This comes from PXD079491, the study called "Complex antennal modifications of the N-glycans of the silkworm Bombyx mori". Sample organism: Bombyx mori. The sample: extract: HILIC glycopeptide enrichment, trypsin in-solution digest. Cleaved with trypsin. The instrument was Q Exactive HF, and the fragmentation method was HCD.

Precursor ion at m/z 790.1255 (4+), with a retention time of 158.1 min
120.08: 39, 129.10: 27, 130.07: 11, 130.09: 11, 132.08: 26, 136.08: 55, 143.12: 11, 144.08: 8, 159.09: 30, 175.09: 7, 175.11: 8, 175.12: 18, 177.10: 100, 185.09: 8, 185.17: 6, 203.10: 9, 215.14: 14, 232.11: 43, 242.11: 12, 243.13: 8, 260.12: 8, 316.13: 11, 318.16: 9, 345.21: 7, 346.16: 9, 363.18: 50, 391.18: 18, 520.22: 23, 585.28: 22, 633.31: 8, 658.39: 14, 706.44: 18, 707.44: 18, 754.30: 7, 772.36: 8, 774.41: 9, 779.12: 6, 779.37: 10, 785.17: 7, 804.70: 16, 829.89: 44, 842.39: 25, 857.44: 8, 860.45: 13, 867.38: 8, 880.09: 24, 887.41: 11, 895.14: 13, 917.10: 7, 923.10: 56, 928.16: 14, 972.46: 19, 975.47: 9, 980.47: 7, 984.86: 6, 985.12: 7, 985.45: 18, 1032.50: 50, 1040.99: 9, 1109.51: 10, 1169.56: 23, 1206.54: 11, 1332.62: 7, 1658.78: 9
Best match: [Carbamidomethyl]-FWEIISDEHGIDPTGAYHGDSDLQLER
Confidence: 65%
Runners-up: something else [35%]
Measured neutral mass: 3156.473 Da
Ions assigned:
120.08: 39 (Imm-F), 129.10: 27 (?), 130.07: 11 (?), 130.09: 11 (?), 132.08: 26 (?), 136.08: 55 (Imm-Y), 143.12: 11 (?), 144.08: 8 (?), 159.09: 30 (Imm-W), 175.09: 7 (?), 175.11: 8 (?), 175.12: 18 (y1), 177.10: 100 (a1), 185.09: 8 (?), 185.17: 6 (?), 203.10: 9 (?), 215.14: 14 (internal-EI-CO), 232.11: 43 (?), 242.11: 12 (?), 243.13: 8 (internal-EI), 260.12: 8 (?), 316.13: 11 (internal-WE), 318.16: 9 (?), 345.21: 7 (?), 346.16: 9 (?), 363.18: 50 (a2), 391.18: 18 (b2), 520.22: 23 (b3), 585.28: 22 (y10(2+)), 633.31: 8 (b4), 658.39: 14 (y5), 706.44: 18 (?), 707.44: 18 (?), 754.30: 7 (?), 772.36: 8 (y14-H2O(2+)), 774.41: 9 (?), 779.12: 6 (?), 779.37: 10 (?), 785.17: 7 (?), 804.70: 16 (y22(3+)), 829.89: 44 (y15(2+)), 842.39: 25 (y23(3+)), 857.44: 8 (?), 860.45: 13 (y7), 867.38: 8 (?), 880.09: 24 (y24(3+)), 887.41: 11 (y16(2+)), 895.14: 13 (?), 917.10: 7 (?), 923.10: 56 (y25(3+)), 928.16: 14 (?), 972.46: 19 (y18(2+)), 975.47: 9 (y8), 980.47: 7 (?), 984.86: 6 (?), 985.12: 7 (y26(3+)), 985.45: 18 (?), 1032.50: 50 (y9), 1040.99: 9 (y19(2+)), 1109.51: 10 (?), 1169.56: 23 (y10), 1206.54: 11 (y22(2+)), 1332.62: 7 (y11), 1658.78: 9 (y15)